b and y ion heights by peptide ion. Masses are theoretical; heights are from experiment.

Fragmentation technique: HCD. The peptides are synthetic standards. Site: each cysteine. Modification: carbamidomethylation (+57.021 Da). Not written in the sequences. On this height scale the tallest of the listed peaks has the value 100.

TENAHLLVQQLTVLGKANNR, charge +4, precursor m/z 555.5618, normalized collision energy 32
175.119	16	y(1)
231.098	31	b(2)
277.122	4	b(5)²⁺
301.672	4	y(5)²⁺
330.183	21	y(6)²⁺
333.664	15	b(6)²⁺
345.140	2	b(3)
386.725	41	y(7)²⁺
390.206	9	b(7)²⁺
403.205	9	y(3)
416.178	3	b(4)
436.259	21	y(8)²⁺
439.740	6	b(8)²⁺
474.242	39	y(4)
486.783	52	y(9)²⁺
503.769	9	b(9)²⁺
543.325	58	y(10)²⁺
553.237	22	b(5)
556.337	57	y(15)³⁺
567.799	10	b(10)²⁺
602.023	11	y(16)³⁺
602.337	28	y(5)
607.354	38	y(11)²⁺
624.341	4	b(11)²⁺
659.358	100	y(6)
663.717	14	y(18)³⁺
666.321	40	b(6)
671.383	28	y(12)²⁺
706.731	4	y(19)³⁺
720.918	19	y(13)²⁺
772.442	69	y(7)
777.460	18	y(14)²⁺
779.405	62	b(7)
834.002	9	y(15)²⁺
871.511	18	y(8)
878.473	35	b(8)
972.559	29	y(9)
1006.532	13	b(9)
1085.643	8	y(10)
1134.590	4	b(10)

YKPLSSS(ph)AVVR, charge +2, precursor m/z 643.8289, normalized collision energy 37
175.119	100	y(1)
274.187	25	y(2)
292.166	70	b(2)
373.256	18	y(3)
444.293	52	y(4)
498.250	43	y(9)²⁺
562.297	10	y(10)²⁺
785.355	62	y(7)
995.492	94	y(9)

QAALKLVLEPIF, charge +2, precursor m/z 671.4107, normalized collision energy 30
166.086	25	y(1)
200.103	20	b(2)
271.140	12	b(3)
279.170	18	y(2)
376.223	100	y(3)
384.224	9	b(4)
483.803	9	b(9)²⁺
505.266	8	y(4)
532.329	19	b(10)²⁺
625.403	10	b(6)
724.472	16	b(7)
837.556	12	b(8)
966.598	51	b(9)

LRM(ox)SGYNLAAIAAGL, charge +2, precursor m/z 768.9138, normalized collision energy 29
132.102	6	y(1)
189.123	20	y(2)
260.160	11	y(3)
331.198	11	y(4)
419.697	5	b(7)²⁺
444.282	4	y(5)
476.239	25	b(8)²⁺
511.758	61	b(9)²⁺
547.277	100	b(10)²⁺
603.819	29	b(11)²⁺
639.337	17	b(12)²⁺
674.856	3	b(13)²⁺
703.366	2	b(14)²⁺
724.345	2	b(6)
838.388	8	b(7)
951.472	7	b(8)
1022.509	15	b(9)
1093.546	73	b(10)
1206.630	20	b(11)
1277.667	9	b(12)
1348.704	1	b(13)
1405.726	2	b(14)

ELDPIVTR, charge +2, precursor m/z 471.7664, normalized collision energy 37
175.119	18	y(1)
243.134	3	b(2)
276.167	18	y(2)
293.190	19	y(5)²⁺
375.235	45	y(3)
488.319	28	y(4)
585.372	100	y(5)
700.399	12	y(6)